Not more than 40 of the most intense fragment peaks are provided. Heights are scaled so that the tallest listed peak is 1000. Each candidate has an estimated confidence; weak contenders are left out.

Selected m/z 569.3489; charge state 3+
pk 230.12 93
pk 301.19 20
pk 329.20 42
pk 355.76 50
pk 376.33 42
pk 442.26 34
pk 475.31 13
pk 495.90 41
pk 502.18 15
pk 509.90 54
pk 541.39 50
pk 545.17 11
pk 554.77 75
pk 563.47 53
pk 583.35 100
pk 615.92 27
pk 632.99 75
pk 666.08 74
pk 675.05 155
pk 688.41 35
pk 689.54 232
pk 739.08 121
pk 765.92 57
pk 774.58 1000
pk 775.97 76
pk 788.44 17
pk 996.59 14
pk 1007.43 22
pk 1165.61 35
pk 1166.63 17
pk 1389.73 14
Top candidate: [+229.1629]-VLVPTQEAIQK[+229.1629] with a sodium ion in place of a proton (+21.982 Da) (unlocalised) [high, 90%]
Measured neutral mass: 1705.025 Da
Explained peaks:
y1 +K[+229.1629]	376.33
y4 +AIQ	688.41
y8	1165.61
y8^2	583.35
y9^2 +V	632.99
y10^2 +L	689.54
b1 +[+229.1629]-V	329.20
b2 +L	442.26
b3 +V	541.39
b7^2	509.90
b10^2 +AIQ	666.08
a1	301.19
prec-H2O^3	563.47
y8 13C	1166.63

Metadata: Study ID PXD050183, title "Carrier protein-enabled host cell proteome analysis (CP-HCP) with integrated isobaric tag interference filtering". The origin of the sample is Escherichia coli. The study tests how a high-abundance recombinant protein (BSA) interferes with quantification of E. coli host cell proteins in TMT-multiplexed carrier-proteome experiments. It compares MS2 and MS3 (SPS with real-time search) acquisition methods and introduces an interference detection channel to flag co-isolation and co-fragmentation. The proteins had been digested by trypsin. Acquisition: CID on Orbitrap Fusion. Fragment masses are of low resolution, good to about 0.5 m/z.